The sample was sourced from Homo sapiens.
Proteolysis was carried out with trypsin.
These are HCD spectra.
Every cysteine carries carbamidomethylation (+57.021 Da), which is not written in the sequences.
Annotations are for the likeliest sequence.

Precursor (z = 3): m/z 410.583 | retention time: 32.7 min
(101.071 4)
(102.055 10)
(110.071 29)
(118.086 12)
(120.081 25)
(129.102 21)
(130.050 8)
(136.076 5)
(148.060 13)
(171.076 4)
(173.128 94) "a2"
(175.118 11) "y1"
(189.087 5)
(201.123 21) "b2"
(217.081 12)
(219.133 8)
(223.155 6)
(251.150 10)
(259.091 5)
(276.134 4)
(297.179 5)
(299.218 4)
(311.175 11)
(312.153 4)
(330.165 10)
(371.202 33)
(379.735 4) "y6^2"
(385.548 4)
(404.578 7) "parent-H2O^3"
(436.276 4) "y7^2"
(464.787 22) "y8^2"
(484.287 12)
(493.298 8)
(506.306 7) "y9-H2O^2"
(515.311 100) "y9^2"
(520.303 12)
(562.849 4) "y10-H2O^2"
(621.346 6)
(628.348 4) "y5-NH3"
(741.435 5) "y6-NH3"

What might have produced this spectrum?
SLTGLIRNLSR
Certainty: 0.99

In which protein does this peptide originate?
Plakophilin-3 (PKP3, Q9Y446), residues 674 to 684.

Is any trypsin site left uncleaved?
Number missed: 1, directly after R7.

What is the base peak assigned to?
m/z 515.311: y9^2, the last 9 residues (TGLIRNLSR), charge 2+.